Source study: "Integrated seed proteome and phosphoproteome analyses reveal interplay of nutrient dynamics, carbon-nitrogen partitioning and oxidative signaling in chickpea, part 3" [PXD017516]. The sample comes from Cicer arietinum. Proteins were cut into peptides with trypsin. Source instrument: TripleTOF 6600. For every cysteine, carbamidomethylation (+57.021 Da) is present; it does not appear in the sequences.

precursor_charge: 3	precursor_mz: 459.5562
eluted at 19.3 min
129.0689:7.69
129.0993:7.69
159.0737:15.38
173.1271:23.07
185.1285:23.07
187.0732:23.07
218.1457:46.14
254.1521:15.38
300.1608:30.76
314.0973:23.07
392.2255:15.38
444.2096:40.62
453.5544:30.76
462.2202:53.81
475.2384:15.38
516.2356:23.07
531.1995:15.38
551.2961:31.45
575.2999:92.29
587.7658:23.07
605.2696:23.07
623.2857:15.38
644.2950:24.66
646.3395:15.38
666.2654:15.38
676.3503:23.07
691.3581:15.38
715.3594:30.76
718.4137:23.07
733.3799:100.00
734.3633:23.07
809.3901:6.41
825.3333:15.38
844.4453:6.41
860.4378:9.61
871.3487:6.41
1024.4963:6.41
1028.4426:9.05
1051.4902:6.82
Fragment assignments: b(2)+ = 185.1285 | int(AD) = 187.0732 | y(2)+ = 218.1457 | b(3)+ = 300.1608 | y(4)-H2O+ = 444.2096 | prec-H2O+++ = 453.5544 | y(4)+ = 462.2202 | b(5)+ = 516.2356 | y(5)+ = 575.2999 | y(11)-H2O++ = 587.7658 | y(12)-H2O++ = 623.2857 | b(6)+ = 644.2950 | y(6)+ = 676.3503 | y(7)-H2O+ = 715.3594 | y(7)+ = 733.3799
Candidates, best first:
  LADDTQGTIEDAK: confident
Modified residues: none
Elemental formula: C56H93N15O25
Calculated mass: 1375.6467 Da
Precursor error: +0.0 ppm
Matched intensity: 62%
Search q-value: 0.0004
Organism: Cicer arietinum
Neutral mass: 1375.647 Da